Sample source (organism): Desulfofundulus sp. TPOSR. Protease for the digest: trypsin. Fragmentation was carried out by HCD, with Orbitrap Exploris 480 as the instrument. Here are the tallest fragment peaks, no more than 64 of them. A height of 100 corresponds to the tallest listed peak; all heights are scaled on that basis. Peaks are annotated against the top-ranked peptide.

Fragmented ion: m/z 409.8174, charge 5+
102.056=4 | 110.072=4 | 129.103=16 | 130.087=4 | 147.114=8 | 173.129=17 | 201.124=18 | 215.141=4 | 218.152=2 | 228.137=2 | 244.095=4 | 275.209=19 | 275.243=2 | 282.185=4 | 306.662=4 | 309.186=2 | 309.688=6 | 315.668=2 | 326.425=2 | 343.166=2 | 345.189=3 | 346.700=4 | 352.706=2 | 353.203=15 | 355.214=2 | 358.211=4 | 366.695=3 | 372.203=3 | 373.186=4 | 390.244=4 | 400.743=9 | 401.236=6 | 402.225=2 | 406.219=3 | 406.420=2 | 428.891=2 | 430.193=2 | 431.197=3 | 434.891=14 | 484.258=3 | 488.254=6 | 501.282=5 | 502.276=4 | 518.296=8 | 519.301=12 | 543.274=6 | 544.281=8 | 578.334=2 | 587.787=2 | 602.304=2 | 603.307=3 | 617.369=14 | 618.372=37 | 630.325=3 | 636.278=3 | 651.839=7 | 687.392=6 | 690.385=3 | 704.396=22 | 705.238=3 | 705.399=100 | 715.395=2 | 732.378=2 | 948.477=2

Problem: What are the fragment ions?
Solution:
y1	147.11
y2	218.15
y3	355.21
y4	484.26
y10++	603.31
y11++	651.84
y11+++	434.89
b3	373.19
b4	501.28
b5	630.33
b5++	315.67
b6++	372.20
b10+++	402.23
b12+++	488.25
y1-H2O	129.10
y1-NH3	130.09
y2-NH3	201.12
b5-H2O++	306.66
a3	345.19
precursor-H2O^5	406.22
precursor-NH3^5	406.42
internal LPA	282.19
imm(E)	102.06
imm(H)	110.07

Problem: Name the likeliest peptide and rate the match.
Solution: RSEKELPARHEEVEHAK
Confidence: very high, 99%